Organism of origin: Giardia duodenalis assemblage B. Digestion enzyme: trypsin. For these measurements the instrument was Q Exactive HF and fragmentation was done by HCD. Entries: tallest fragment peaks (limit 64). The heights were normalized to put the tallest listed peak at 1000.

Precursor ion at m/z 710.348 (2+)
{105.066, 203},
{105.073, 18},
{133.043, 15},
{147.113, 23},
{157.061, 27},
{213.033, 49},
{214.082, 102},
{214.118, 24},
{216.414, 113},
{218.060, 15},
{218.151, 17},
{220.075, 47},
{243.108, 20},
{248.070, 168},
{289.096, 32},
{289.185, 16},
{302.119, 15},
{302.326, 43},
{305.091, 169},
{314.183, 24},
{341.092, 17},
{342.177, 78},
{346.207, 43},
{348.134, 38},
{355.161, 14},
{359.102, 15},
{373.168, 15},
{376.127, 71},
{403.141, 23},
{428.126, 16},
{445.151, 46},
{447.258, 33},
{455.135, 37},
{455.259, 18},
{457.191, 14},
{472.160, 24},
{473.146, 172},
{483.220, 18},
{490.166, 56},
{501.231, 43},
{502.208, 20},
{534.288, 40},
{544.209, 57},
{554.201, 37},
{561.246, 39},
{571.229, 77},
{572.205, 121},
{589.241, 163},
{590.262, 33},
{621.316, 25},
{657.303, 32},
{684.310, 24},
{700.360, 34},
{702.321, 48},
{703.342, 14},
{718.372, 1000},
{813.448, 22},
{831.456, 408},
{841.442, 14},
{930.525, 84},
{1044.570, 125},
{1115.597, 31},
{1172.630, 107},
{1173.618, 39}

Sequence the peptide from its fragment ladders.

The 2+ precursor at m/z 710.348 corresponds to a neutral mass of 1418.681 Da.

Reading the y ions from the C-terminus, with water plus a proton (19.018) as the start:
y1 147.113: +128.095 = K
y2 218.151: +71.038 = A
y3 289.185: +71.034 = A
y4 346.207: +57.022 = G
y5 447.258: +101.051 = T
y6 534.288: +87.030 = S
y7 621.316: +87.028 = S
y8 718.372: +97.056 = P
y9 831.456: +113.084 = L/I
y10 930.525: +99.069 = V
y11 1044.570: +114.045 = N
y12 1115.597: +71.027 = A
y13 1172.630: +57.033 = G
Difference between MH+ and the last y ion: 247.06 = possibly C(+57.02) + S (order not shown)

Series: b; read from: N-terminus; start: a proton (1.007):
b2 248.070: +247.063 = possibly C(+57.02) + S (order not shown)
b3 305.091: +57.021 = G
b4 376.127: +71.036 = A
b5 490.166: +114.039 = N
b6 589.241: +99.075 = V
b7 702.321: +113.080 = L/I

The steps fix <gap 247.063>GANVLPSSTGAAK, where a mass stands for residues that they leave open. L = Leu or Ile.

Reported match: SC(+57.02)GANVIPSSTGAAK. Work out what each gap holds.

- SC(+57.02): calculated 247.063, observed 247.063
The peptide's calculated mass is 1418.682 Da.

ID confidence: 99%
Peak assignments: 133.043 [Imm-C(cam)]; 147.113 [y1]; 214.118 [internal-NV]; 218.060 [internal-C(+57.02)G]; 218.151 [y2]; 220.075 [a2]; 243.108 [internal-GAN]; 248.070 [b2]; 289.096 [internal-C(+57.02)GA]; 289.185 [y3]; 305.091 [b3]; 342.177 [internal-GANV]; 346.207 [y4]; 348.134 [a4]; 376.127 [b4]; 403.141 [internal-C(+57.02)GAN]; 447.258 [y5]; 472.160 [b5-H2O]; 473.146 [b5-NH3]; 490.166 [b5]; 501.231 [internal-PSSTGA]; 534.288 [y6]; 561.246 [a6]; 571.229 [b6-H2O]; 572.205 [b6-NH3]; 589.241 [b6]; 621.316 [y7]; 684.310 [b7-H2O]; 700.360 [y8-H2O]; 702.321 [b7]; 718.372 [y8]; 813.448 [y9-H2O]; 831.456 [y9]; 930.525 [y10]; 1044.570 [y11]; 1115.597 [y12]; 1172.630 [y13]